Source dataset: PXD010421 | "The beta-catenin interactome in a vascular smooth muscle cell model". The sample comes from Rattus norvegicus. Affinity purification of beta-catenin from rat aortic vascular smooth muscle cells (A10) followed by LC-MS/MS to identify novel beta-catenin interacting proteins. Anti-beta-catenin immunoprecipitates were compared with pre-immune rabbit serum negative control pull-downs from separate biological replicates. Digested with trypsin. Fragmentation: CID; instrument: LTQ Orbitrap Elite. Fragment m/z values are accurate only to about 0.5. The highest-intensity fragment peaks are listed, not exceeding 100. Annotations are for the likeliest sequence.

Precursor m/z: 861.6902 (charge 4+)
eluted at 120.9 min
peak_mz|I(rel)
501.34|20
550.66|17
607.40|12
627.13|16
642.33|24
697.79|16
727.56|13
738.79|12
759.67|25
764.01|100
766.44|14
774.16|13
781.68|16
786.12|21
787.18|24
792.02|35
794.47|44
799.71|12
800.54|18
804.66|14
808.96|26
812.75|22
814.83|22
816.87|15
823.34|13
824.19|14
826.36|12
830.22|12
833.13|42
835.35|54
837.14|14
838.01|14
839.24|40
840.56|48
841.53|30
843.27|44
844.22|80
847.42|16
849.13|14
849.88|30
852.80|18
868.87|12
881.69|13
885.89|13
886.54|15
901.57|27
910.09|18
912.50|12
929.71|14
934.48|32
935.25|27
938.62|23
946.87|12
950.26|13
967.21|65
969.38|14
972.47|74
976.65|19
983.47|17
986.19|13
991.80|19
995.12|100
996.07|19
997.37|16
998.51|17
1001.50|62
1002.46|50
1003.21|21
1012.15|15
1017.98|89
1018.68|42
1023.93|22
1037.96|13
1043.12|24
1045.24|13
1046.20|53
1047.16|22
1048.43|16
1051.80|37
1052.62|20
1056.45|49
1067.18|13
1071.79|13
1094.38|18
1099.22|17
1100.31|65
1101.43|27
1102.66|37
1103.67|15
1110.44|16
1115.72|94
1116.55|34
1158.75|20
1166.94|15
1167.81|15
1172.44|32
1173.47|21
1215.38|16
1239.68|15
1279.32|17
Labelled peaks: 995.12 -> b18++, 1115.72 -> b20++, 1017.98 -> y27+++, 972.47 -> y26+++, 967.21 -> y16++, 1100.31 -> y9, 1001.50 -> y8, 1046.20 -> y18++, 1102.66 -> y19++, 1051.80 -> b19++, 1172.44 -> b21++, 1101.43 -> y9 isotope, 642.33 -> b5, 787.18 -> y6, 938.62 -> b17++, 910.09 -> y15++, 627.13 -> y5, 997.37 -> b9, 886.54 -> y7, 1239.68 -> b11, 881.69 -> b16++
Sequences that fit:
- DYIHINIGALELSANHNILQIVDVC(cam)HDVEK with an M+1 precursor - highly likely, 90%
PTMs: carbamidomethylation on C25
Molecular formula: C151H240N42O48S
Calculated monoisotopic mass: 3441.7351 Da
Protein: Probable ATP-dependent RNA helicase DDX5 (Ddx5, A0A8I6G4Y3)
Taxon: Rattus norvegicus